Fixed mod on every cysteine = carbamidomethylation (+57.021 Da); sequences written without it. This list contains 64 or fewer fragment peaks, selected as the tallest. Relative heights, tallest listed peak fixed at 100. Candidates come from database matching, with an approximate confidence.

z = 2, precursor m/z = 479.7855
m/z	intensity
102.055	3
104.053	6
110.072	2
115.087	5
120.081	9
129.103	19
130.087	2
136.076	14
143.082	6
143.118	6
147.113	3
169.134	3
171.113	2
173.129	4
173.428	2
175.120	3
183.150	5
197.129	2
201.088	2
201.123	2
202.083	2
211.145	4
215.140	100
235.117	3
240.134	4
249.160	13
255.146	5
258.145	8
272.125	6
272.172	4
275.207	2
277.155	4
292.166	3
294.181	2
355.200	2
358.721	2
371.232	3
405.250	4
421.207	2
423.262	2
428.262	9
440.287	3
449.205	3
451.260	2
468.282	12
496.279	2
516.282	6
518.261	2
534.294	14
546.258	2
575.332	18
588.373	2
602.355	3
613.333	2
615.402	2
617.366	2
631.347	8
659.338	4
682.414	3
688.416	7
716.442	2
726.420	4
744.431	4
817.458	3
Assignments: 215.140 = y2, 682.414 = y6, 277.155 = b2, 405.250 = b3, 534.294 = b4, 631.347 = b5, 744.431 = b6, 197.129 = y2-H2O, 516.282 = b4-H2O, 613.333 = b5-H2O, 726.420 = b6-H2O, 249.160 = a2, 183.150 = PI-CO internal, 211.145 = PI internal, 240.134 = KE-H2O internal, 258.145 = KE internal, 292.166 = YK internal, 355.200 = KEP internal, 421.207 = YKE internal, 468.282 = KEPI internal, 518.261 = YKEP internal, 102.055 = immonium E, 136.076 = immonium Y
Likeliest peptide: LYKEPIPV (prob. 0.95)
PTMs: none | Elemental formula: C47H75N9O12 | Theoretical neutral mass: 957.5535 Da | Precursor error: +3.1 ppm | Intensity explained: 57% | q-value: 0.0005 | Order taken from the database: L1-Y2, P7-V8

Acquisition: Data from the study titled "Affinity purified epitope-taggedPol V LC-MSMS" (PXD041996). Species sampled: Arabidopsis thaliana. Recorded for this sample: strain: T87 cell line; material: cultured cells; genotype: stably expressing 3xFLAG-10xHis-NRPE1 and GFP; extract: anti-FLAG affinity purified Pol V complex; medium: JPL3 medium. Protease: trypsin. The spectra come from Q Exactive, and fragmentation was by HCD.